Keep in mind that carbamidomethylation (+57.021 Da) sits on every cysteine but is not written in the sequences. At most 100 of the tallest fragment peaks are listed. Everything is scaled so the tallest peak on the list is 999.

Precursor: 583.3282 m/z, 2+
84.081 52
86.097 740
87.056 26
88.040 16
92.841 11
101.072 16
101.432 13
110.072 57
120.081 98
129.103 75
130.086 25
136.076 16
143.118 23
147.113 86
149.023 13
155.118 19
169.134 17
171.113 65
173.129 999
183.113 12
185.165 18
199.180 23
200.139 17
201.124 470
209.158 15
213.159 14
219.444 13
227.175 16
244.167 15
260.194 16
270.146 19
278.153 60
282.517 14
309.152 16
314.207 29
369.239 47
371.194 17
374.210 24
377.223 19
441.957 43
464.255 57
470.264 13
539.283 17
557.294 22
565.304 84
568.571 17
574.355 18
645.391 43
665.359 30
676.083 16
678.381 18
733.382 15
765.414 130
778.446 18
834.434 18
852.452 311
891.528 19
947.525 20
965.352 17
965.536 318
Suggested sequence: SILSSLTSVMK, 0.99
Formula: C50H92N12O17S | Monoisotopic mass: 1164.6424 Da | Mass error: -0.5 ppm | Backbone bonds with an ion: 9 of 10 | From protein: Regulation of nuclear pre-mRNA domain-containing protein 2 (RPRD2, Q5VT52) | Taxon: Homo sapiens | Observed mass: 1164.642 Da | Residues the ladder does not order: S1-I2
Assignments: {"a2": 173.129, "imm. L/I": 86.097, "b2": 201.124, "y9": 965.536, "y8": 852.452, "y7": 765.414, "y1": 147.113, "y5": 565.304, "y1-H2O": 129.103, "y2": 278.153, "y4": 464.255, "imm. K-NH3": 84.081, "b3": 314.207, "y1-NH3": 130.086, "y7-H2O²⁺": 374.210, "IL-CO internal": 199.180, "y9-H2O": 947.525, "y3": 377.223, "y8-H2O": 834.434, "y6": 678.381, "IL internal": 227.175, "b5-H2O": 470.264, "b2-H2O": 183.113}

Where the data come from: Species: Homo sapiens. Recorded for this sample: run type: fraction series; strain: Hep3B; material: cells; health: hepatocellular carcinoma; method: Q Exactive, data-dependent LC-MS/MS; fraction: fraction 19. The peptide ions were fragmented by HCD.